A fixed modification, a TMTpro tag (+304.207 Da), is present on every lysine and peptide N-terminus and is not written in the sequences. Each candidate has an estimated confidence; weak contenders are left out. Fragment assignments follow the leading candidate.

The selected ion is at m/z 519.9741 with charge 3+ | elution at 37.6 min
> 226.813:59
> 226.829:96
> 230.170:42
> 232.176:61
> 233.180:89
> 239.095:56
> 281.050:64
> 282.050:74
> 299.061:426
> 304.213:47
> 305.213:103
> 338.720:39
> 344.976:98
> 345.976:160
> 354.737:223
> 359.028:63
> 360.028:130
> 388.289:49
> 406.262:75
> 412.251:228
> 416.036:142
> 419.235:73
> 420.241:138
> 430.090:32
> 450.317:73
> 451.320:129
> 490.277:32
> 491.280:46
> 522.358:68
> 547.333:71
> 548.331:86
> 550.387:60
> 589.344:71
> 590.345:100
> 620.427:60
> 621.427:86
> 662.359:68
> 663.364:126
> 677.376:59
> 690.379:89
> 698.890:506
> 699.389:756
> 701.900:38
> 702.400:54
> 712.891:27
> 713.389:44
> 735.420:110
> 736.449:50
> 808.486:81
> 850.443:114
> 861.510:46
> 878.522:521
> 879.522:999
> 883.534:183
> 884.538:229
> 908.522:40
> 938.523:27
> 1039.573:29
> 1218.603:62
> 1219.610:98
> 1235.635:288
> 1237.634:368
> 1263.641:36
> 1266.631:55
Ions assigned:
304.21  y2²⁺
305.21  whole tag
354.74  y3²⁺
406.26  b1
412.25  y4²⁺
735.42  b4
850.44  b5
938.52  y5
1039.57  y6
Possible peptides: {"TITDDTKR": 0.90}
Calculated mass: 1556.9019 Da | Mass error: -0.9 ppm | Matched intensity: 11% | Cleavages seen: 6 of 7 | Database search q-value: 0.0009 | Taxon: Bdellovibrio bacteriovorus

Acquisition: Source species: Bdellovibrio bacteriovorus HD100. Sample details: strain: HD100 and K-12 MG1655; material: cell pellet; genotype: wild type; medium: Ca/HEPES buffer. For digestion, trypsin was used. Instrument | Orbitrap Fusion Lumos.